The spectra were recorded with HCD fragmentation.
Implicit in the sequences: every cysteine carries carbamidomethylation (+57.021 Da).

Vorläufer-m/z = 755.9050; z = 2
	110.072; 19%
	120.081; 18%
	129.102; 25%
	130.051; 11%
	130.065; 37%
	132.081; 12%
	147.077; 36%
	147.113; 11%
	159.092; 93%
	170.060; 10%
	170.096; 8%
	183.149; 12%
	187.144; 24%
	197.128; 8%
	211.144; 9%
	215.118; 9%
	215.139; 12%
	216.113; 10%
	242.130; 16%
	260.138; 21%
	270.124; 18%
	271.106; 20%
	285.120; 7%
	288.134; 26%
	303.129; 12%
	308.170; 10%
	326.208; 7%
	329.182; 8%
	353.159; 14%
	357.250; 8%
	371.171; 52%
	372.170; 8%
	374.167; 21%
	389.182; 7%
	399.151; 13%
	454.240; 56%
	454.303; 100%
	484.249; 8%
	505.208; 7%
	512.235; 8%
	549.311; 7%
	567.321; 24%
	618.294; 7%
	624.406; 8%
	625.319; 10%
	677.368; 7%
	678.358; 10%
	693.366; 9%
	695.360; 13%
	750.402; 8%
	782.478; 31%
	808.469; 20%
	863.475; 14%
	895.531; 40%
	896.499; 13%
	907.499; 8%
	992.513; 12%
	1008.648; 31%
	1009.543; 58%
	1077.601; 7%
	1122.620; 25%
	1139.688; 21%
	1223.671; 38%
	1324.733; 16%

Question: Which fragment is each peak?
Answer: y1 147.077, y4 454.240, y5 567.321, y7 808.469, y9 1009.543, y10 1122.620, y11 1223.671, y12 1324.733, b2 288.134, b3 389.182, y1-NH3 130.051, y6-NH3 678.358, y9-NH3 992.513, b2-H2O 270.124, b3-H2O 371.171, b4-H2O 484.249, a2 260.138, internal TL-CO 187.144, internal TL-H2O 197.128, internal TL 215.139, internal LHG 308.170, internal TLN 329.182, immonium H 110.072, immonium W 159.092

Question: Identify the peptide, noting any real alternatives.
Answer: WTTLNSLQLHGLQ
How sure: high

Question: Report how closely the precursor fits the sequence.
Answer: A theoretical m/z of 755.9043 puts the error at +1.0 ppm.